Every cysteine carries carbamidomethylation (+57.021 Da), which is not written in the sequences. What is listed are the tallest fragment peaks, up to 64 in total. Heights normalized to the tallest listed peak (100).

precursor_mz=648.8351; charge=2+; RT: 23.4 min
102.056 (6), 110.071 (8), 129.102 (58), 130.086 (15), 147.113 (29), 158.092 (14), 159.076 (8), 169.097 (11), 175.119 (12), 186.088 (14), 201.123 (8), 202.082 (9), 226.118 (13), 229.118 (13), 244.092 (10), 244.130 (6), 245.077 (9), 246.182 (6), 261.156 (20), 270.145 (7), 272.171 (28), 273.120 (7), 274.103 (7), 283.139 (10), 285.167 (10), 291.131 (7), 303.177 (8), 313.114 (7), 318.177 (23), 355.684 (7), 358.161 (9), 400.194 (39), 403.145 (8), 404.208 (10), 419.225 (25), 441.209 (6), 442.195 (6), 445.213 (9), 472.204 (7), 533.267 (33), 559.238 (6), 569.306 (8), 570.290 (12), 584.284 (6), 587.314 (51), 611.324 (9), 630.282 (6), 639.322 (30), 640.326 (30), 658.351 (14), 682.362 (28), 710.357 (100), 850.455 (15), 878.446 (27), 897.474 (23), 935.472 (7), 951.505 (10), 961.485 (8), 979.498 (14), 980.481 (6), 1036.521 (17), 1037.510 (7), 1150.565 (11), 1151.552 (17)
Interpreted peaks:
- y1 +K, 147.11
- y2 +N, 261.16
- y3 +G, 318.18
- y4 +T, 419.23
- y6 +PA, 587.31
- y7 +A, 658.35
- y10 +PAA, 897.47
- b3 +AGR, 285.17
- b4 +D, 400.19
- b7 +PAA, 639.32
- b8 +A, 710.36
- b8(2+), 355.68
- b9(2+) +P, 404.21
- b10 +A, 878.45
- b11 +T, 979.50
- b12 +G, 1036.52
- b13 +N, 1150.57
- y1-H2O, 129.10
- y1-NH3, 130.09
- y2-NH3, 244.13
- y6-H2O, 569.31
- y6-NH3, 570.29
- b11-H2O, 961.49
- a7, 611.32
- a8, 682.36
- a10, 850.46
- a11, 951.51
- prec-NH3(2+), 640.33
- TG internal, 159.08
- PA internal, 169.10
- PAT internal, 270.15
- TGN internal, 273.12
- PATGN internal, 441.21
Proposed sequence: AGRDPAAAPATGNK, 0.99
Molecular formula: C53H89N19O19; Monoisotopic mass: 1295.6582 Da; Share of listed intensity explained: 69%; Bonds covered: 9 of 13; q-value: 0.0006; Stretches of unproven order: A1-R3, P5-A7

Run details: In terms of species, the sample is from Mus musculus. The sample: genotype: wild type. Proteins were subjected to digestion with trypsin. Acquisition details: instrument Q Exactive Plus, fragmentation HCD.